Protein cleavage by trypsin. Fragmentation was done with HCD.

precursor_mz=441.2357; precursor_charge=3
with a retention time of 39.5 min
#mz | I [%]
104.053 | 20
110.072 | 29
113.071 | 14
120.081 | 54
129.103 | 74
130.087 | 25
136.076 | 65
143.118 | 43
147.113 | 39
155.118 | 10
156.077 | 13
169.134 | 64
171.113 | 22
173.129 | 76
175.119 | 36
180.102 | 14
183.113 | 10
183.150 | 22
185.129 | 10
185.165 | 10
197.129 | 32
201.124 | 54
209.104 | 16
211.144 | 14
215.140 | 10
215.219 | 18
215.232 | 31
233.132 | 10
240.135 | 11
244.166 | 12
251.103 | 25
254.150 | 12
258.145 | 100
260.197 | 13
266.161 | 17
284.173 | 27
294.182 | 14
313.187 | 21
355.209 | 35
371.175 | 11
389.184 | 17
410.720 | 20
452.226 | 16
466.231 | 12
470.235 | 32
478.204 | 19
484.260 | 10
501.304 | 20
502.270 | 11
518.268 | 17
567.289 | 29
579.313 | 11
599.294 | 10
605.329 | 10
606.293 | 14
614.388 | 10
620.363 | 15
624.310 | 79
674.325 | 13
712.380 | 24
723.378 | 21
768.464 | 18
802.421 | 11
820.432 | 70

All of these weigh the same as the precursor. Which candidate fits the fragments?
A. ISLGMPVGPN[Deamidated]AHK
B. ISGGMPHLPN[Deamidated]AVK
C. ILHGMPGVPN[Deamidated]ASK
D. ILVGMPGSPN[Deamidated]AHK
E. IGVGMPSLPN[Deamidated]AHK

Answer: A, ISLGMPVGPN[Deamidated]AHK. Matching b and y ions: 11 for A, 3 for B, 1 for C, 5 for D and 6 for E.

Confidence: very strong
Marked peaks: 104.05 -> imm M, 110.07 -> imm H, 129.10 -> y1-H2O, 130.09 -> y1-NH3, 147.11 -> y1, 173.13 -> a2, 183.11 -> b2-H2O, 201.12 -> b2, 240.14 -> internal SLG-H2O, 254.15 -> internal PVG, 258.15 -> internal SLG, 266.16 -> y2-H2O, 284.17 -> y2, 355.21 -> y3, 389.18 -> internal SLGM, 410.72 -> y8 2+, 452.23 -> y4-H2O, 466.23 -> internal PVGPN[Deamidated], 470.24 -> y4, 484.26 -> b5-H2O, 502.27 -> b5, 567.29 -> y5, 624.31 -> y6, 723.38 -> y7, 820.43 -> y8